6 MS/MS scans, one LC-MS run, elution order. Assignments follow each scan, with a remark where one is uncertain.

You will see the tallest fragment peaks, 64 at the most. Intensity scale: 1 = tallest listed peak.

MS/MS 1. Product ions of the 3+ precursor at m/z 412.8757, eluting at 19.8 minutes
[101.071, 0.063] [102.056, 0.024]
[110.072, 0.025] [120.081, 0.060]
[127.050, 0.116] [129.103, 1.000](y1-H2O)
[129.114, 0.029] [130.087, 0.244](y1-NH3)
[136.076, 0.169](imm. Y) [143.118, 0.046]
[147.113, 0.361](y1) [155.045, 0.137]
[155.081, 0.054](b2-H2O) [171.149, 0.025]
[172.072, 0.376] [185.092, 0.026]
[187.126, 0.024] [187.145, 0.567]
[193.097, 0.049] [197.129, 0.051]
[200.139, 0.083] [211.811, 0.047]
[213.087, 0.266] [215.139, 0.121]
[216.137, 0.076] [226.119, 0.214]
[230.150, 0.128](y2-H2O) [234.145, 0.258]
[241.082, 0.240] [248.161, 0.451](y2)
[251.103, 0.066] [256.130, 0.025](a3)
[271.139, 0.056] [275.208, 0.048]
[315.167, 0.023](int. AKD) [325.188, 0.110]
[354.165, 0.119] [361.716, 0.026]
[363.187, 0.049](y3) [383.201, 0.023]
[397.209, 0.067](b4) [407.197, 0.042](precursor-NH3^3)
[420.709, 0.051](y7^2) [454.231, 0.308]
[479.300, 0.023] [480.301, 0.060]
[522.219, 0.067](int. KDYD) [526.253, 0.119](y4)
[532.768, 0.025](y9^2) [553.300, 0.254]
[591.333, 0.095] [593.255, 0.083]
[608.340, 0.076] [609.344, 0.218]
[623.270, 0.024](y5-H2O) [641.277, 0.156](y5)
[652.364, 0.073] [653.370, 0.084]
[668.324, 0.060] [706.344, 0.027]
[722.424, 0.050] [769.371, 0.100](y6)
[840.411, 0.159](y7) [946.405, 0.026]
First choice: ATE(-h2o)IAKDYDTK, 70%; else AT(-h2o)EIAKDYDTK, 15%
The peaks do not settle the modification site.
Species: Clostridioides difficile
Measured neutral mass: 1235.605 Da

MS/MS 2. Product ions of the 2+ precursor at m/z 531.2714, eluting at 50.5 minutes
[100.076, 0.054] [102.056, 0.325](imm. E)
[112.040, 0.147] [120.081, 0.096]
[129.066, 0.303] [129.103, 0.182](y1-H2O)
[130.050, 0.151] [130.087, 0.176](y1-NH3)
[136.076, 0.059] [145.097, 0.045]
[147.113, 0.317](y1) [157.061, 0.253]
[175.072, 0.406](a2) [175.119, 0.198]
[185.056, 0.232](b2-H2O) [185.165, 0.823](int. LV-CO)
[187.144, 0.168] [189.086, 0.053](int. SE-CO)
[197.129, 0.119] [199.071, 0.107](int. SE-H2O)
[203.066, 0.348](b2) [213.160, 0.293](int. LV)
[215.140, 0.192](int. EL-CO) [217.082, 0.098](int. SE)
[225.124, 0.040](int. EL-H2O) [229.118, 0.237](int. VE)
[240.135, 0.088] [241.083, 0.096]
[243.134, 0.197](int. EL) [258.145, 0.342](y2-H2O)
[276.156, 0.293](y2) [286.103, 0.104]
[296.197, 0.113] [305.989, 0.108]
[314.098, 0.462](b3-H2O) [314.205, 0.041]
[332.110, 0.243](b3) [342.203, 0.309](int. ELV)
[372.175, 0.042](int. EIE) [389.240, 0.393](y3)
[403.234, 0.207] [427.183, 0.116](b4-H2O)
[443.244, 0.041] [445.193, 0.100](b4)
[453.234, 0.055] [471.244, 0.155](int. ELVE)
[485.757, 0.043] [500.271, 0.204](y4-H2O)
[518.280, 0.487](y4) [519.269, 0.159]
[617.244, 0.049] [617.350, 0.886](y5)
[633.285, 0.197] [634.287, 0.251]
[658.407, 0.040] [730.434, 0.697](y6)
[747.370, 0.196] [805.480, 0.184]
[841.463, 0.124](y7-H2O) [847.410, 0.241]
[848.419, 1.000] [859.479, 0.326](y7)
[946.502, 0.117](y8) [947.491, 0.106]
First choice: N(deam)SELVEIEK, 98%
PTMs: deamidation on N1
Elemental formula: C45H76N10O19
Theoretical neutral mass: 1060.5288 Da
Species: Clostridioides difficile
Measured neutral mass: 1060.528 Da
Stretches of unproven order: none

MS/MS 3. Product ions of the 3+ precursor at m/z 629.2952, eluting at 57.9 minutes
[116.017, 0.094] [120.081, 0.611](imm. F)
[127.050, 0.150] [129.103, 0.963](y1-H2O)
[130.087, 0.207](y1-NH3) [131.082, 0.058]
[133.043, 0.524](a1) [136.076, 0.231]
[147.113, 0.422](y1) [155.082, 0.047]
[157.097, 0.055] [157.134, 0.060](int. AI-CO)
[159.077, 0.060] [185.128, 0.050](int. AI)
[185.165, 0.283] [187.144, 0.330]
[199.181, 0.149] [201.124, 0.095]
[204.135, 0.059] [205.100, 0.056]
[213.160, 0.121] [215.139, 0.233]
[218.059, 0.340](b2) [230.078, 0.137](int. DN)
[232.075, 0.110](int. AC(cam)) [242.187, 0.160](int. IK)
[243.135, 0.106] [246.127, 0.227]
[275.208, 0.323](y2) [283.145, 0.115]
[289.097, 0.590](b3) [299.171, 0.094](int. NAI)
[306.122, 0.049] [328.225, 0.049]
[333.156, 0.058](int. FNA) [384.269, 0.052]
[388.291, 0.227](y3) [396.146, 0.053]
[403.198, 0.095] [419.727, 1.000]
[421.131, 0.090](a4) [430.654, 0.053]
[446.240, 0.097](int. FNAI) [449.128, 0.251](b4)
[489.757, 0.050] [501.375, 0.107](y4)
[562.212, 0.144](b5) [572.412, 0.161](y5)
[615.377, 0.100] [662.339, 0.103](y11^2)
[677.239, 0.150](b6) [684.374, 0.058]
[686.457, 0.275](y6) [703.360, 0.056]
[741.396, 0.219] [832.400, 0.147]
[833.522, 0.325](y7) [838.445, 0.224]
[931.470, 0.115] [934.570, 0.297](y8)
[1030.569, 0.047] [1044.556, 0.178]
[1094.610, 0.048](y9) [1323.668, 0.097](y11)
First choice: C(cam)GAC(cam)IDNC(cam)TFNAIIKK with an M+1 precursor, 99%
PTMs: carbamidomethylation on C1, carbamidomethylation on C4 and carbamidomethylation on C8
Elemental formula: C78H129N23O25S3
Theoretical neutral mass: 1883.8692 Da
Species: Clostridioides difficile
Measured neutral mass: 1884.864 Da (M+1 peak)
Stretches of unproven order: C1-G2

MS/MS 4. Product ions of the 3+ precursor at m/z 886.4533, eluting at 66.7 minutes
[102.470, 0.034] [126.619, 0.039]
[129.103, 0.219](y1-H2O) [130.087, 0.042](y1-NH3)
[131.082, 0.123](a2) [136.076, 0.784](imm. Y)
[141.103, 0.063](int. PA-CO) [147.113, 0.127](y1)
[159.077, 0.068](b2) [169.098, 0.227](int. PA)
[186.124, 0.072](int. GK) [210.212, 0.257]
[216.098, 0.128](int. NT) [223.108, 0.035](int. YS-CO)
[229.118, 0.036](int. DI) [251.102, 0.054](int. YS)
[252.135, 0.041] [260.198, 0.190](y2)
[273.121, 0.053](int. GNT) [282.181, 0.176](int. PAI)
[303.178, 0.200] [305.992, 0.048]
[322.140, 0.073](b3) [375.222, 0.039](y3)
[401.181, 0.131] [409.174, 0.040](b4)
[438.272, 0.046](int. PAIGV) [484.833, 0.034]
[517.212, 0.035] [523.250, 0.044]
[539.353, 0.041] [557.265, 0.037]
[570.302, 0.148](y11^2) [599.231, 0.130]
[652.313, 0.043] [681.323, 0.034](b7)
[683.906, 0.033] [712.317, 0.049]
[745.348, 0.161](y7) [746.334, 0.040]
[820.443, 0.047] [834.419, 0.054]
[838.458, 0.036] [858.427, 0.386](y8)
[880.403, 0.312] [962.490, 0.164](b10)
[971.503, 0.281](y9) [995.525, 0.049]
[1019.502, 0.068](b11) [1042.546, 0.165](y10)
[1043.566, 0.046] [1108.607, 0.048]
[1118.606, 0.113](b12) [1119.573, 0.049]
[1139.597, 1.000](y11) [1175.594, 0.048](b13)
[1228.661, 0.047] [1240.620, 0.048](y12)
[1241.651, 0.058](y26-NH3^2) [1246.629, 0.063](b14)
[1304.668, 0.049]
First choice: SAYSSGKPAIGVGAGNTPAIID(-h2o)DSADIK, 35%; else SAYSSGKPAIGVGAGNTPAIIDD(-h2o)SADIK, 35%; else SAYSSGKPAIGVGAGNTPAIIDDS(-h2o)ADIK, 5%; else SAYSSGKPAIGVGAGNTPAIIDDSAD(-h2o)IK, 5%
The peaks do not settle the modification site.
Species: Clostridioides difficile
Measured neutral mass: 2656.338 Da

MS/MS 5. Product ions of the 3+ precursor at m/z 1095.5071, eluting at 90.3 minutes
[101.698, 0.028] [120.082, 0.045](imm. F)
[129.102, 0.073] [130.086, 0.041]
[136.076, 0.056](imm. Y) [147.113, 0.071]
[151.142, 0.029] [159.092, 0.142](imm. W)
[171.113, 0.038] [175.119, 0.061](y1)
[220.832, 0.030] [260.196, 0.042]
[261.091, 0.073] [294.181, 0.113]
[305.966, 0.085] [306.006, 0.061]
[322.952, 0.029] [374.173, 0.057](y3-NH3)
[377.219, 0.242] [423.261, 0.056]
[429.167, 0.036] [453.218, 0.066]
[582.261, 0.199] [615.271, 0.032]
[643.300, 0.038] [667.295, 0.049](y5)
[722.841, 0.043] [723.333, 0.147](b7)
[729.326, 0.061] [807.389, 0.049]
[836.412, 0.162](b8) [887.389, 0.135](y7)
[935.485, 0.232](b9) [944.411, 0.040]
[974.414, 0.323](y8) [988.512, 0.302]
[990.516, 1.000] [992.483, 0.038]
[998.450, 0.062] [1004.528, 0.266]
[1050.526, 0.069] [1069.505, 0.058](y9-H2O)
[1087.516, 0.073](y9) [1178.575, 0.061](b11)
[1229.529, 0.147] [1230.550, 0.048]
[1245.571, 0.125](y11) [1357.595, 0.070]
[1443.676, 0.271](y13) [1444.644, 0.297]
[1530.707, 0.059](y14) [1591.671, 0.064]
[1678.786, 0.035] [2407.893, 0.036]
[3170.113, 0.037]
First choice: KSGSEAYIVGWGQN(deam)EFSPTGTLSGYEFTDR, 50%; else KSGSEAYIVGWGQNEFSPTGTLSGYEFTDR with an M+1 precursor, 30%; else KSGSEAYIVGWGQ(deam)NEFSPTGTLSGYEFTDR, 10%
The 1 Da shift has two readings: isotope or deamidation.
Species: Clostridioides difficile
Measured neutral mass: 3283.499 Da

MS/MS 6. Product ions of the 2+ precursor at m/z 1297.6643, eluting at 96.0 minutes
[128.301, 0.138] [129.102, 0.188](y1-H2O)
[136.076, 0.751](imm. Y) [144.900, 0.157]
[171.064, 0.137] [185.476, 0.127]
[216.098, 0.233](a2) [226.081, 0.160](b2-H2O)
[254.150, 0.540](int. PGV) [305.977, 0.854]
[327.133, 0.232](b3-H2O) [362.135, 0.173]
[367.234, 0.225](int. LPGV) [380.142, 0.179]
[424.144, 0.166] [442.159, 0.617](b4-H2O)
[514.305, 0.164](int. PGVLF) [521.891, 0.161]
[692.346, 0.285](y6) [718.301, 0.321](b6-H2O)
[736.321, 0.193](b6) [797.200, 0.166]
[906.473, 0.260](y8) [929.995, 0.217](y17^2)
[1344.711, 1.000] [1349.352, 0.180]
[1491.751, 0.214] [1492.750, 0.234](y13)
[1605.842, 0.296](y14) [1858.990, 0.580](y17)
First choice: ENTDYLPGVLFPN(deam)NITISTDIEK, 30%; else ENTDYLPGVLFPNN(deam)ITISTDIEK, 25%
Measured neutral mass: 2593.314 Da

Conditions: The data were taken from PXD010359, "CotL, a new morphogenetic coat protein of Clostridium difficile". Taxon: Clostridioides difficile 630. Sample conditions: strain: 630; material: spores; extract: total spore proteins, urea 8 M. The peptides result from digestion with trypsin. Instrument and fragmentation method: Q Exactive HF, HCD.